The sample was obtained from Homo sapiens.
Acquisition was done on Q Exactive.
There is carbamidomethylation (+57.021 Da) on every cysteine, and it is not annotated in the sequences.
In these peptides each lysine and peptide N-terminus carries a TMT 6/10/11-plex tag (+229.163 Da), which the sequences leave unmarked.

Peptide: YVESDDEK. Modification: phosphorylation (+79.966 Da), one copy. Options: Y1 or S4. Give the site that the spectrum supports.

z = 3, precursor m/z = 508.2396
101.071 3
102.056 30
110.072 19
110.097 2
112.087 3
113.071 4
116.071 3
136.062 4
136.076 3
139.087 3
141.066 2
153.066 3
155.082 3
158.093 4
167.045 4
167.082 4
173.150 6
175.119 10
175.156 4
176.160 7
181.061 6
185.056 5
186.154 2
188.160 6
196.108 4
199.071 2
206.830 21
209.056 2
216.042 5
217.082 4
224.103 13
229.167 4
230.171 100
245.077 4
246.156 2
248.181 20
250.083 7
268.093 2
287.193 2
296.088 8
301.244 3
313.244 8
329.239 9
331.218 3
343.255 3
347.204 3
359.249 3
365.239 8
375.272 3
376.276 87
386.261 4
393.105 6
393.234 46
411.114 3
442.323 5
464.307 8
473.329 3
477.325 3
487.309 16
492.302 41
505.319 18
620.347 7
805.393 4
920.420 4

Answer: S4 (YVES[Phospho]DDEK). When tested against b1 at 393.234 and b2 at 492.302, the placement at S4 holds and the placement at Y1 does not.

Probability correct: 99%
Labelled peaks: 102.06 imm(E); 136.08 imm(Y); 230.17 cleaved tag; 359.25 y1-NH3; 365.24 a1; 376.28 y1; 393.23 b1; 464.31 a2; 487.31 y2-H2O; 492.30 b2; 505.32 y2; 620.35 y3; 805.39 b5-H3PO4; 920.42 b6-H3PO4